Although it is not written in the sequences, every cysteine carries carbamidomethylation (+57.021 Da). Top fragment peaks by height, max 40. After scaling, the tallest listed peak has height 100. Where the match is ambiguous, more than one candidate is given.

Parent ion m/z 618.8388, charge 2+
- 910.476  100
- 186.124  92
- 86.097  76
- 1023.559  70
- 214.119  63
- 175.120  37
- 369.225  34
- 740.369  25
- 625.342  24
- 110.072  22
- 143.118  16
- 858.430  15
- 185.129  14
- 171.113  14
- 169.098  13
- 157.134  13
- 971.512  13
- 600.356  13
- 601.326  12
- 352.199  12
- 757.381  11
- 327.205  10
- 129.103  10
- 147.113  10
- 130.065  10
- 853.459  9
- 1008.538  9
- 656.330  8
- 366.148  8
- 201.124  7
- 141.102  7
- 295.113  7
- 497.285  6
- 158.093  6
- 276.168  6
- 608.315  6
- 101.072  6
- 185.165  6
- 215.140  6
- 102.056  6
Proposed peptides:
* NVIGLDQQPPR	confident, 99%
Chemical formula: C53H89N17O17
Theoretical neutral mass: 1235.6622 Da
Backbone bonds with an ion: 8 of 10
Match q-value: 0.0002
Measured neutral mass: 1235.663 Da
Stretches of unproven order: N1-V2
What each peak is:
175.120 → y1 +R
369.225 → y3 +PP
497.285 → y4 +Q
625.342 → y5 +Q
740.369 → y6 +D
853.459 → y7 +L
910.476 → y8 +G
1023.559 → y9 +I
214.119 → b2 +NV
327.205 → b3 +I
158.093 → y1-NH3
352.199 → y3-NH3
608.315 → y5-NH3
186.124 → a2
143.118 → int IG-CO
171.113 → int IG
86.097 → Imm-L/I
101.072 → Imm-Q

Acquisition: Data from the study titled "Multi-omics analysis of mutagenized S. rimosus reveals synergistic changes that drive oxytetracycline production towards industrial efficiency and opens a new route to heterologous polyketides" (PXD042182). Sample organism: Streptomyces rimosus subsp. rimosus. Recorded for this sample: material: cells. Protein cleavage by trypsin. Acquisition instrument: Q Exactive HF. The software merged each recognised isotope cluster into one peak at charge 1.